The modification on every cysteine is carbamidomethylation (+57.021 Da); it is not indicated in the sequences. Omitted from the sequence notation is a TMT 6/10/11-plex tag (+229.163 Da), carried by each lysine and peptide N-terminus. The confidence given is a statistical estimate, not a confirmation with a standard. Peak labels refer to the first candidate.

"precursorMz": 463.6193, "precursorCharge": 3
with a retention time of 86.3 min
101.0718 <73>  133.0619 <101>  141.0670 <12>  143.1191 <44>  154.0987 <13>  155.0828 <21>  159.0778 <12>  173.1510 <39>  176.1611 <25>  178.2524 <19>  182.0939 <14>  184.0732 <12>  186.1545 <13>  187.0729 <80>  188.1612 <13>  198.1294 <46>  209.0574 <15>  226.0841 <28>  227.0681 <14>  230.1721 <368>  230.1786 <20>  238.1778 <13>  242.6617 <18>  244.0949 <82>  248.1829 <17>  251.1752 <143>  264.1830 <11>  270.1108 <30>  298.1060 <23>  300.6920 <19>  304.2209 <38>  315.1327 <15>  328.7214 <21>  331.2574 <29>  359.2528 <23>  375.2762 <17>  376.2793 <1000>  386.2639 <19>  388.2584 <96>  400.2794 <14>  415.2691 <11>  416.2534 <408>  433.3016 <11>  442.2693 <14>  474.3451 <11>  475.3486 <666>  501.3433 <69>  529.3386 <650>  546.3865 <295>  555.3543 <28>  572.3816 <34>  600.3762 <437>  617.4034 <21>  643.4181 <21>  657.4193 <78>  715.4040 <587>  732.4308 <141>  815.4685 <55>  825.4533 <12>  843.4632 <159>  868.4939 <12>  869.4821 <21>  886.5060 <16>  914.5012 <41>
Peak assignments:
376.2793  y1
475.3486  y2
238.1778  y2++
546.3865  y3
416.2534  b1
529.3386  b2
600.3762  b3
715.4040  b4
843.4632  b5
914.5012  b6
359.2528  y1-NH3
657.4193  y4-NH3
825.4533  b5-H2O
388.2584  a1
501.3433  a2
572.3816  a3
815.4685  a5
886.5060  a6
159.0778  int. AD-CO
187.0729  int. AD
244.0949  int. DQ
315.1327  int. ADQ
101.0718  immonium Q
230.1721  cleaved tag
Suggested sequence: WLADQAVK (very high)
Modified residues: only the fixed ones | Precursor mass error: +9.4 ppm | Share of listed intensity explained: 82% | Bond coverage: 7 of 7 | Protein match: Electron-transferring-flavoprotein dehydrogenase (Dhaf_2774, B8FX79) | Location: 111-118 | Protein's organism: Desulfitobacterium hafniense | Order not fixed by the main ion series: none

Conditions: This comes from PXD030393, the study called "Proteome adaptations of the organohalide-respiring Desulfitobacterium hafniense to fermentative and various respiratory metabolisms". The sample originates from Desulfitobacterium hafniense DCB-2. Sample details: strain: DCB-2; material: cells; extract: OFF-Gel peptide fraction; fraction: 06. Protease: trypsin. The measurements used Orbitrap Fusion Lumos as the mass spectrometer and HCD for fragmentation.